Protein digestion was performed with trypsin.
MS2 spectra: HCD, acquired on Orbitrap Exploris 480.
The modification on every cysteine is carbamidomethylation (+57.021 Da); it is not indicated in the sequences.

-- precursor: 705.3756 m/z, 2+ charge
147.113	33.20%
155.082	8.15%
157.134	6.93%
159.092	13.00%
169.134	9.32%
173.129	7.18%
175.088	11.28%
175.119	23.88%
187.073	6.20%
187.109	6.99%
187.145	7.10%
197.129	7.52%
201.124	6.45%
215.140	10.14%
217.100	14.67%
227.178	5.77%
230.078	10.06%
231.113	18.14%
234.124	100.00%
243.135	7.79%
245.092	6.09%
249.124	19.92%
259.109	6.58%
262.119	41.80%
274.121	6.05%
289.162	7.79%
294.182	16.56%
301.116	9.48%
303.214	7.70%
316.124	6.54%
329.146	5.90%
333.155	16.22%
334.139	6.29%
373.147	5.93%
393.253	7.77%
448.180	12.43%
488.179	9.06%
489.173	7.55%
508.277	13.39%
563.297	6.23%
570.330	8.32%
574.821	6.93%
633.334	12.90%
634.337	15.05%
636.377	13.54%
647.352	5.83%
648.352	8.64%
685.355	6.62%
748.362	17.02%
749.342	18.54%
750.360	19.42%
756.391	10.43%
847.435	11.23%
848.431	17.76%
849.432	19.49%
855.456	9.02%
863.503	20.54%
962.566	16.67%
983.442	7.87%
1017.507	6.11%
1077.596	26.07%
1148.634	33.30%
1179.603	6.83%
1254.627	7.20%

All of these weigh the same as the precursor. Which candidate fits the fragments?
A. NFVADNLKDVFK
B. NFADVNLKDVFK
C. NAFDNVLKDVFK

B: NFADVNLKDVFK.

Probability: 0.99
Fragment ions: y1 = 147.11, y2 = 294.18, y3 = 393.25, y4 = 508.28, y5 = 636.38, y7 = 863.50, y8 = 962.57, y9 = 1077.60, y10 = 1148.63, y10^2+ = 574.82, y11^2+ = 648.35, b2 = 262.12, b3 = 333.16, b4 = 448.18, b9 = 1017.51, b2-NH3 = 245.09, b3-NH3 = 316.12, a2 = 234.12, internal-AD = 187.07, internal-DVN = 329.15, internal-FAD = 334.14